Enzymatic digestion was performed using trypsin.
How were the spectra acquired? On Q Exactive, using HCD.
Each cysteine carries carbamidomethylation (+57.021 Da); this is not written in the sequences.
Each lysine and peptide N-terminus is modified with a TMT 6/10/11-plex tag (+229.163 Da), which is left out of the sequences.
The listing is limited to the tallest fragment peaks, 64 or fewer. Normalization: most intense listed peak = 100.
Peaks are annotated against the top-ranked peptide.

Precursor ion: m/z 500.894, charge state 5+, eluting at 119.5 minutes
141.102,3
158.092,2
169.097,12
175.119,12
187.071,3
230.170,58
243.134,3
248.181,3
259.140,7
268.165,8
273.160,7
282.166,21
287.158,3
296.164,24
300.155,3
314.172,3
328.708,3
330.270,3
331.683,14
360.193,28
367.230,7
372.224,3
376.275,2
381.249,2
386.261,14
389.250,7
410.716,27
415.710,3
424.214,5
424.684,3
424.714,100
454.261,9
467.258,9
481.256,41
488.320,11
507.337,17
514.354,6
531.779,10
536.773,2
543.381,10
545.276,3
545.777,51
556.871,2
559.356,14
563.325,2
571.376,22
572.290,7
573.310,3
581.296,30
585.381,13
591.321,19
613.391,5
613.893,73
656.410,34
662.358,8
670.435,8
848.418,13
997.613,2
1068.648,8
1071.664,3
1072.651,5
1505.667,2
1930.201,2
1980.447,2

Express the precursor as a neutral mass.
Neutral mass: 2499.434 Da; formula: (m/z − 1.00728) × 5.

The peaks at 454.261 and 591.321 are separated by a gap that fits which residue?
The residue matching the gap of 137.060 is histidine (H), residue mass 137.059.

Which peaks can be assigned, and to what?
y1 at 175.119, y3 at 389.250, y4 at 488.320, y5 at 559.356, y6 at 656.410, y6++ at 328.708, y7++ at 507.337, y8++ at 556.871, y9++ at 585.381, y10++ at 613.893, y11++ at 670.435, b1 at 367.230, b2 at 454.261, b3 at 591.321, b3++ at 296.164, b4 at 662.358, b4++ at 331.683, b5++ at 360.193, b6 at 848.418, b6++ at 424.714, b7++ at 481.256, b8++ at 545.777, b9++ at 581.296, y1-NH3 at 158.092, y2-NH3 at 259.140, y3-NH3 at 372.224, b3-H2O at 573.310, b3-H2O++ at 287.158, b6-H2O++ at 415.710, b8-H2O++ at 536.773, b9-H2O++ at 572.290, a3 at 563.325, int. PA-CO at 141.102, int. PA at 169.097, int. GE at 187.071, int. EL at 243.134, int. PAV at 268.165, int. GEL at 300.155, int. LEA at 314.172, int. PAVL at 381.249, int. GVK at 514.354, int. GGVK at 571.376, whole tag at 230.170

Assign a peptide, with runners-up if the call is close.
HSHAGELEALGGVKPAVLTR (99%)

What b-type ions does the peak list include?
b1, b2, b3, b4, b5, b6, b7, b8 and b9.

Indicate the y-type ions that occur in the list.
y1, y3, y4, y5, y6, y7, y8, y9, y10 and y11.

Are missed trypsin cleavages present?
Zero.